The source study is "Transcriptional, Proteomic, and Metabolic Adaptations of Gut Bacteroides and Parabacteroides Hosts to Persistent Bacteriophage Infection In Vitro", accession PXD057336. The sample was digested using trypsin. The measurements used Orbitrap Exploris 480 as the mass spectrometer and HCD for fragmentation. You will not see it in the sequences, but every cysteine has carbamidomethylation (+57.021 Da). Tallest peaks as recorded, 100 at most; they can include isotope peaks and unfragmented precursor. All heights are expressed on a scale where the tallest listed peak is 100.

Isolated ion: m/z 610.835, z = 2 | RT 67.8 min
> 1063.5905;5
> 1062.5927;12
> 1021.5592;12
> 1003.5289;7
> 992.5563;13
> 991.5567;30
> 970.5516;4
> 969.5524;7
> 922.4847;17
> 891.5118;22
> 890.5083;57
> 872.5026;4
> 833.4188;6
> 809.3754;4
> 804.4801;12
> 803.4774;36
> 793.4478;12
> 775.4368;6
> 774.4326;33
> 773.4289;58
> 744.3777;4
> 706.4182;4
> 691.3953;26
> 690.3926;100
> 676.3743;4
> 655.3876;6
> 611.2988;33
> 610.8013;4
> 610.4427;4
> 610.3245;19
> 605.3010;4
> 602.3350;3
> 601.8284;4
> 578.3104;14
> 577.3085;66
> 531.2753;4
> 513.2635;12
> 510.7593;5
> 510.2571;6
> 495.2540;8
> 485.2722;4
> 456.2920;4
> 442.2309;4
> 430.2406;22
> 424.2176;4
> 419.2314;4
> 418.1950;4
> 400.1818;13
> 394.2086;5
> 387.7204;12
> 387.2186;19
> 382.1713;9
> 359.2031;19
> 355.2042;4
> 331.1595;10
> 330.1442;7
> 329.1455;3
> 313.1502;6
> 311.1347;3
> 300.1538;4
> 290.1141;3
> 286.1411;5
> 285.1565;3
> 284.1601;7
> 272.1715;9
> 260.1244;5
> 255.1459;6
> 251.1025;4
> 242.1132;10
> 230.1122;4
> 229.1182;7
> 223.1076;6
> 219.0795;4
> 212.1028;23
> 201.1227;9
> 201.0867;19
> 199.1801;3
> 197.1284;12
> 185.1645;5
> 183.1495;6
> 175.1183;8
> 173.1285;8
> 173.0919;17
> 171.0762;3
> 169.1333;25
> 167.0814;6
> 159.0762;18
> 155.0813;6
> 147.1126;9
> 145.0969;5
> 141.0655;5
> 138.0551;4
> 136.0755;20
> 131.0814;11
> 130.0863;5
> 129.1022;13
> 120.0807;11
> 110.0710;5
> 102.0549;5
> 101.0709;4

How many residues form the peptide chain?
The peptide has 12 residues.

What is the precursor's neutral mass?
The m/z less the proton mass (1.00728), all multiplied by 2, is 1219.655 Da.

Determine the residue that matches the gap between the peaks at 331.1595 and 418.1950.
They sit 87.0355 apart, and that matches serine (S) (residue mass 87.0320).

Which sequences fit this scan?
ASATSIIFASPR (confidence 0.99)

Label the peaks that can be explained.
175.12 [y1+]; 272.17 [y2+]; 359.20 [y3+]; 430.24 [y4+]; 577.31 [y5+]; 690.39 [y6+]; 803.48 [y7+]; 890.51 [y8+]; 991.56 [y9+]; 1062.59 [y10+]; 159.08 [b2+]; 230.11 [b3+]; 331.16 [b4+]; 418.20 [b5+]; 531.28 [b6+]; 255.15 [y2-NH3+]; 872.50 [y8-H2O+]; 141.07 [b2-H2O+]; 212.10 [b3-H2O+]; 313.15 [b4-H2O+]; 400.18 [b5-H2O+]; 513.26 [b6-H2O+]; 131.08 [a2+]; 601.83 [prec-H2O++]; 145.10 [internal-AT-CO]; 155.08 [internal-AT-H2O]; 173.09 [internal-AT]; 173.13 [internal-SI-CO]; 201.12 [internal-SI]; 242.11 [internal-SAT-H2O]; 260.12 [internal-SAT]; 419.23 [internal-IFAS]; 120.08 [imm(F)]; 578.31 [y5+ isotope]; 602.34 [prec-H2O++ isotope]; 691.40 [y6+ isotope]; 804.48 [y7+ isotope]; 891.51 [y8+ isotope]; 992.56 [y9+ isotope]; 1063.59 [y10+ isotope]
Likely also present: YSPVPGYPALR [z=2] - 251.10 [b2+]; 456.29 [y4+]; 676.37 [y6+]; 773.43 [y7+]; 969.55 [y9+]